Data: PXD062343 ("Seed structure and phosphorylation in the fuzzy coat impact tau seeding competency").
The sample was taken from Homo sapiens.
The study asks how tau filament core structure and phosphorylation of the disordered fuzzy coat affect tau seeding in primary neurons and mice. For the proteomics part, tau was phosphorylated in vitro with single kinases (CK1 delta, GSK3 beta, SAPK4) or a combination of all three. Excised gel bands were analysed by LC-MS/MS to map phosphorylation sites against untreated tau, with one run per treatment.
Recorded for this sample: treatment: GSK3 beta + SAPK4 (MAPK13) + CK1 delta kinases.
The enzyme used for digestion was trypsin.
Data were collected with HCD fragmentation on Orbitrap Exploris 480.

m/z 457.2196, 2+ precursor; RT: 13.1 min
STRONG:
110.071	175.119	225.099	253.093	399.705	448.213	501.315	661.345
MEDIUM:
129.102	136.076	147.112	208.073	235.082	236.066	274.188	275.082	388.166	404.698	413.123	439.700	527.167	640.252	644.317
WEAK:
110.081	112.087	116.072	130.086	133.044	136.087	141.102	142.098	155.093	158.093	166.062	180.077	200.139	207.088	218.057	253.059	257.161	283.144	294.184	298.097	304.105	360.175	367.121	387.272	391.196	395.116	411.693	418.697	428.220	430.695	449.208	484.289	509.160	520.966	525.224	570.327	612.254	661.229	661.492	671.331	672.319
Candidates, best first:
1) DHC(cam)NIVR (confident)
Calculated mass: 912.4236 Da | Matched intensity: 77% | Bonds covered: 6 of 6 | Peptide ends: one end was not made by the enzyme | Residues whose order the peaks leave open: none
Explained peaks:
110.071  immonium H
112.087  immonium R-NH3
133.044  immonium C(cam)
158.093  y1-NH3
175.119  y1
225.099  a2
235.082  b2-H2O
253.093  b2
257.161  y2-NH3
274.188  y2
275.082  internal-C(cam)N
298.097  internal-HC(cam)
387.272  y3
388.166  internal-C(cam)NI
391.196  y6-NH3 2+
395.116  b3-H2O
399.705  y6 2+
413.123  b3
448.213  parent-H2O 2+
484.289  y4-NH3
501.315  y4
509.160  b4-H2O
525.224  internal-HC(cam)NI
527.167  b4
612.254  a5
640.252  b5
644.317  y5-NH3
661.345  y5